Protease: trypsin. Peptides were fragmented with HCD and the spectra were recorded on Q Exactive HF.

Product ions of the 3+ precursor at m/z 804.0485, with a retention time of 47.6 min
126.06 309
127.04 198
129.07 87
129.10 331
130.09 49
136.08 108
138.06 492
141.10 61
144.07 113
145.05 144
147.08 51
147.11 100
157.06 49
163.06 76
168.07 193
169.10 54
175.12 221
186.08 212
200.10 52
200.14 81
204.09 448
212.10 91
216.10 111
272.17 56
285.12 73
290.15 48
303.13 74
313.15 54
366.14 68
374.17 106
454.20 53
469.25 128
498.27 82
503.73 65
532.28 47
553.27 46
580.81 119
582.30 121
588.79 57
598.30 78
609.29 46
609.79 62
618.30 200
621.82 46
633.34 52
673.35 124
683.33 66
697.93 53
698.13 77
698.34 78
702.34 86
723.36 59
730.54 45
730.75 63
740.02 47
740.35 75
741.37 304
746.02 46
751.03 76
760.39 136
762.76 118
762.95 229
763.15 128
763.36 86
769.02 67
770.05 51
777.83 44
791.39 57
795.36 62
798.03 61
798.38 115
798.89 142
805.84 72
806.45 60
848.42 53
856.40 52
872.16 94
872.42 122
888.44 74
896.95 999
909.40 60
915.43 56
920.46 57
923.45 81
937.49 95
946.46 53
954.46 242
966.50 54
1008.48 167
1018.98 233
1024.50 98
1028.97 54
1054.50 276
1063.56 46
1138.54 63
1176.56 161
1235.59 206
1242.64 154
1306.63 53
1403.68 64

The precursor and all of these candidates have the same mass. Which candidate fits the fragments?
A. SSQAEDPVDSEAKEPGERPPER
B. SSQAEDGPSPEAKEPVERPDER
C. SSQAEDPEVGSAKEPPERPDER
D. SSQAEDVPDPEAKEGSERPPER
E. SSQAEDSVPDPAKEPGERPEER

It is A, SSQAEDPVDSEAKEPGERPPER. b and y ions matched in the spectrum: 14 for A, 7 for B, 8 for C, 10 for D and 9 for E.

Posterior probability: 99%
Peaks accounted for: a_2 at 147.08, b_2-H2O at 157.06, y_1 at 175.12, b_3-H2O at 285.12, b_3 at 303.13, b_4 at 374.17, y_8++ at 469.25, y_4 at 498.27, y_11++ at 633.34, y_13++ at 741.37, y_20+++ at 746.02, parent-H2O+++ at 798.03, y_14++ at 798.89, b_16-NH3++ at 805.84, y_15++ at 848.42, y_16-NH3++ at 888.44, y_16++ at 896.95, y_8-NH3 at 920.46, y_8 at 937.49, y_17++ at 954.46, y_18++ at 1018.98, y_19++ at 1054.50
Probable second peptide in the scan: TNTHKPDDVPAPNTYSPDKADK (3+), giving y_1 at 147.11, b_2 at 216.10, b_4 at 454.20, b_5 at 582.30, y_6 at 673.35, y_7 at 760.39, b_8 at 909.40, y_8 at 923.45, b_9 at 1008.48, y_9 at 1024.50, y_10 at 1138.54, b_11 at 1176.56, y_11 at 1235.59, y_12 at 1306.63, y_13 at 1403.68